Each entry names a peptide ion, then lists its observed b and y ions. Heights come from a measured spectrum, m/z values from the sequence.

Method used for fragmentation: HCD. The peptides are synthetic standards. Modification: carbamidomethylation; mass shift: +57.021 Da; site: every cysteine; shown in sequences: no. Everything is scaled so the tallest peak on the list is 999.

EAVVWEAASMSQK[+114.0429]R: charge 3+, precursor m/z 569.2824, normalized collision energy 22
175.1190 | 20 [y1],
201.0870 | 80 [b2],
300.1554 | 70 [b3],
316.6774 | 20 [y4(2+)],
399.2238 | 20 [b4],
417.2568 | 20 [y2],
425.7136 | 40 [y6(2+)],
461.2322 | 30 [y7(2+)],
496.7507 | 110 [y8(2+)],
545.3154 | 30 [y3],
561.2720 | 260 [y9(2+)],
585.3031 | 10 [b5],
632.3475 | 100 [y4],
654.3117 | 999 [y10(2+)],
703.8459 | 410 [y11(2+)],
714.3457 | 10 [b6],
753.3801 | 130 [y12(2+)],
763.3879 | 40 [y5],
785.3828 | 10 [b7],
788.8987 | 20 [y13(2+)],
850.4200 | 90 [y6],
921.4571 | 40 [y7],
992.4942 | 60 [y8],
1121.5367 | 20 [y9]

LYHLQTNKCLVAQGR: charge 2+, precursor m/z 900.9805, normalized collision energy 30
175.1190 | 45 [y1],
232.1404 | 45 [y2],
360.1990 | 45 [y3],
414.2136 | 726 [b3],
431.2361 | 182 [y4],
527.2977 | 182 [b4],
530.3045 | 45 [y5],
643.3886 | 45 [y6],
655.3562 | 159 [b5],
694.3774 | 182 [y12(2+)],
762.9068 | 999 [y13(2+)],
803.4193 | 136 [y7],
844.4385 | 182 [y14(2+)],
931.5142 | 45 [y8],
1045.5571 | 159 [y9],
1146.6049 | 318 [y10],
1274.6633 | 454 [y11],
1370.7250 | 91 [b11],
1387.7474 | 272 [y12]

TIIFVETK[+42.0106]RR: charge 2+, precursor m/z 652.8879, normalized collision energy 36
175.1190 | 679 [y1],
215.1390 | 999 [b2],
328.2231 | 330 [b3],
415.7458 | 90 [y6(2+)],
489.2800 | 210 [y7(2+)],
545.8220 | 380 [y8(2+)],
602.3733 | 240 [y4],
731.4158 | 170 [y5],
830.4843 | 80 [y6],
977.5527 | 200 [y7],
1130.6569 | 70 [b9]

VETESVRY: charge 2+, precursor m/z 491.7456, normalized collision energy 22
182.0812 | 30 [y1],
229.1183 | 529 [b2],
330.1660 | 50 [b3],
338.1823 | 30 [y2],
377.6901 | 90 [y6(2+)],
401.2087 | 30 [b7(2+)],
437.2507 | 30 [y3],
442.2114 | 20 [y7(2+)],
459.2086 | 10 [b4],
524.2827 | 130 [y4],
653.3253 | 120 [y5],
754.3730 | 999 [y6],
801.4101 | 20 [b7],
883.4156 | 150 [y7]

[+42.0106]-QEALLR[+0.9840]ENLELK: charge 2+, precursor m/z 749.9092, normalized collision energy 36
147.1128 | 579 [y1],
260.1969 | 500 [y2],
300.1190 | 260 [b2],
371.1561 | 250 [b3],
389.2395 | 60 [y3],
484.2402 | 120 [b4],
502.3235 | 130 [y4],
597.3243 | 20 [b5],
600.3533 | 60 [y10(2+)],
664.8746 | 50 [y11(2+)],
902.4942 | 70 [y7],
997.4949 | 839 [b8],
1015.5782 | 100 [y8],
1110.5790 | 260 [b9],
1128.6624 | 90 [y9],
1199.6995 | 100 [y10],
1239.6216 | 999 [b10],
1328.7421 | 150 [y11],
1352.7056 | 150 [b11]

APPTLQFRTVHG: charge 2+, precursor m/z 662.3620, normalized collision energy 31
169.0972 | 320 [b2],
213.0982 | 180 [y2],
480.2816 | 60 [b5],
529.7907 | 50 [y9(2+)],
569.3154 | 40 [y5],
578.3171 | 190 [y10(2+)],
624.8460 | 70 [b11(2+)],
626.8435 | 999 [y11(2+)],
716.3839 | 90 [y6],
844.4424 | 150 [y7],
957.5265 | 110 [y8],
1012.5574 | 40 [b9],
1058.5741 | 80 [y9],
1111.6259 | 90 [b10],
1155.6270 | 889 [y10]

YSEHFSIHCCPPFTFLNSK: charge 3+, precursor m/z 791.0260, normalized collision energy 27
147.1128 | 150 [y1],
234.1448 | 180 [y2],
348.1878 | 140 [y3],
501.2274 | 330 [b8(2+)],
517.2042 | 150 [b4],
525.7845 | 849 [y9(2+)],
581.2427 | 360 [b9(2+)],
605.7999 | 130 [y10(2+)],
661.2581 | 649 [b10(2+)],
664.2725 | 170 [b5],
709.3879 | 170 [y6],
709.7844 | 200 [b11(2+)],
754.3447 | 220 [y12(2+)],
854.4027 | 230 [y14(2+)],
927.9370 | 300 [y15(2+)],
953.5091 | 450 [y8],
955.9031 | 130 [b15(2+)],
996.4664 | 210 [y16(2+)],
1001.4476 | 260 [b8],
1012.4451 | 140 [b16(2+)],
1050.5619 | 999 [y9],
1210.5925 | 170 [y10],
1321.5089 | 160 [b10],
1370.6232 | 170 [y11]

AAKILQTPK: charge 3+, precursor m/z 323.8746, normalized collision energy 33
143.0815 | 70 [b2],
147.1128 | 390 [y1],
244.1656 | 999 [y2],
271.1765 | 90 [b3],
345.2133 | 270 [y3],
384.2605 | 260 [b4],
414.2711 | 30 [y7(2+)],
473.2718 | 70 [y4],
497.3446 | 40 [b5],
586.3559 | 240 [y5],
699.4399 | 220 [y6]

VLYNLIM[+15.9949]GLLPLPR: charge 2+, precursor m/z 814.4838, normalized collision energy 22
175.1190 | 100 [y1],
213.1598 | 100 [b2],
272.1717 | 390 [y2],
376.2231 | 70 [b3],
385.2558 | 50 [y3],
482.3085 | 999 [y4],
490.2660 | 50 [b4],
595.3926 | 480 [y5],
603.3501 | 210 [b5],
626.8759 | 50 [y11(2+)],
708.4076 | 370 [y12(2+)],
716.4341 | 190 [b6],
765.4981 | 579 [y7],
863.4695 | 220 [b7],
912.5335 | 519 [y8],
1025.6176 | 420 [y9],
1033.5751 | 230 [b9],
1138.7017 | 100 [y10],
1146.6592 | 509 [b10],
1252.7446 | 190 [y11],
1356.7959 | 150 [b12],
1415.8079 | 100 [y12]

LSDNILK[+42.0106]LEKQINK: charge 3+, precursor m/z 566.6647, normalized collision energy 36
147.1128 | 340 [y1],
201.1234 | 420 [b2],
261.1557 | 689 [y2],
374.2398 | 230 [y3],
430.1932 | 539 [b4],
502.2984 | 280 [y4],
521.8164 | 490 [y8(2+)],
543.2773 | 270 [b5],
578.3585 | 589 [y9(2+)],
630.3933 | 380 [y5],
634.9005 | 250 [y10(2+)],
691.9219 | 170 [y11(2+)],
749.4354 | 250 [y12(2+)],
759.4359 | 410 [y6],
792.9514 | 539 [y13(2+)],
826.4669 | 60 [b7],
872.5200 | 949 [y7],
1042.6255 | 999 [y8],
1155.7096 | 779 [y9]